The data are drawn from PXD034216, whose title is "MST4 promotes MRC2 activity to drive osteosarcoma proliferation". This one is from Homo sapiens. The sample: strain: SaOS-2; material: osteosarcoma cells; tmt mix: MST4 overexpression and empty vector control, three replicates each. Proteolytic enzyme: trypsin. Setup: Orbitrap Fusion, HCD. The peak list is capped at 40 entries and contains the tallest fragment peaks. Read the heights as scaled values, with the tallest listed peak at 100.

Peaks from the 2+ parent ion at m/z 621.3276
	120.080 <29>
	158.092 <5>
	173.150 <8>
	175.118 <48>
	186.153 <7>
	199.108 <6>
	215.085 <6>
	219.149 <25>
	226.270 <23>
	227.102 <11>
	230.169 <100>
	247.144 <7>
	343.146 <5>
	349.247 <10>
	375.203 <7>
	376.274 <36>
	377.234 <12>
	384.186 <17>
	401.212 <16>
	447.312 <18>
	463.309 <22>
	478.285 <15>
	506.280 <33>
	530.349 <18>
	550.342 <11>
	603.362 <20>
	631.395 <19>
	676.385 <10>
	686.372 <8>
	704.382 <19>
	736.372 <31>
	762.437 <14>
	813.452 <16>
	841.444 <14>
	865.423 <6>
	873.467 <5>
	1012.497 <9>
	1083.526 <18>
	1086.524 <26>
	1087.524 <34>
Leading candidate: (tmt)-FEPTHPER, secure, 98%
Modified residues: a TMT 6/10/11-plex tag on the N-terminus | Molecular formula: C53[13C]4H85N14[15N]O16 | Calculated monoisotopic mass: 1240.6403 Da | Explained intensity: 50% | Cleavages seen: 5 of 7 | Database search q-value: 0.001 | Measured neutral mass: 1240.641 Da
Assigned peaks: 230.169 is cleaved tag, 175.118 is y(1), 506.280 is b(2), 736.372 is y(6), 120.080 is immonium F, 704.382 is b(4), 384.186 is y(3)-NH3, 401.212 is y(3), 478.285 is a(2), 841.444 is b(5), 377.234 is b(1), 349.247 is a(1), 676.385 is a(4), 686.372 is b(4)-H2O, 865.423 is y(7), 158.092 is y(1)-NH3